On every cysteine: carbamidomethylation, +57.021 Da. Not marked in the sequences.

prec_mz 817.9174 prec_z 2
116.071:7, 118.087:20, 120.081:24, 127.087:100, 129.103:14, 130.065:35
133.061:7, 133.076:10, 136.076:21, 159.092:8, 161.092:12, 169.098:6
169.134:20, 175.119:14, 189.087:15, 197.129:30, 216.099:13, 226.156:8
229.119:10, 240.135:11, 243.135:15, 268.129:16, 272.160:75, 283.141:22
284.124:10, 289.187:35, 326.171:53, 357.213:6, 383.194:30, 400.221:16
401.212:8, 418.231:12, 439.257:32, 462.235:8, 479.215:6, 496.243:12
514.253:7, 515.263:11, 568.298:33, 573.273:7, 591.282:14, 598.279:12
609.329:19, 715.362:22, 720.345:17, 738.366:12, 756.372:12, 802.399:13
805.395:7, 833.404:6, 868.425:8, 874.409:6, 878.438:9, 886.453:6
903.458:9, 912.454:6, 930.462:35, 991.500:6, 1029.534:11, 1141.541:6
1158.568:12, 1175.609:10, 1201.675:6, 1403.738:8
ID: STPVELEFSQVEK[Carbamyl]V
Reliability: 0.90
Alternatives: none found
Modified residues: carbamylation on K13 | Chemical formula: C72H115N17O26 | Intensity explained: 41% | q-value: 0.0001 | Residues whose order the peaks leave open: S1-T2, P3-E5, L6-E7, S9-V11
Ions assigned:
  118.087 y1
  120.081 F immonium
  161.092 a2
  189.087 b2
  268.129 b3-H2O
  272.160 y2-NH3
  289.187 y2
  326.171 internal-PVE
  400.221 y3-H2O
  418.231 y3
  439.257 internal-PVEL
  462.235 internal-FSQV
  496.243 b5-H2O
  514.253 b5
  568.298 internal-PVELE
  609.329 b6-H2O
  715.362 y6-NH3
  738.366 b7-H2O
  756.372 b7
  903.458 b8

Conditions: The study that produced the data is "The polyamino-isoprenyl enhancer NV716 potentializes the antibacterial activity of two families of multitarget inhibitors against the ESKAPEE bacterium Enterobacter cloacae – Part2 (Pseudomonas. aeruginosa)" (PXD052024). The sample analysed here came from Pseudomonas aeruginosa BWHPSA046. Sample details: strain: PAO1; material: total cell lysate; extract: streptavidin enrichment of desthiobiotin-clicked proteins. Protease used: trypsin. Spectrometer: Q Exactive Plus. Note that fragments of known charge are reported as if singly charged.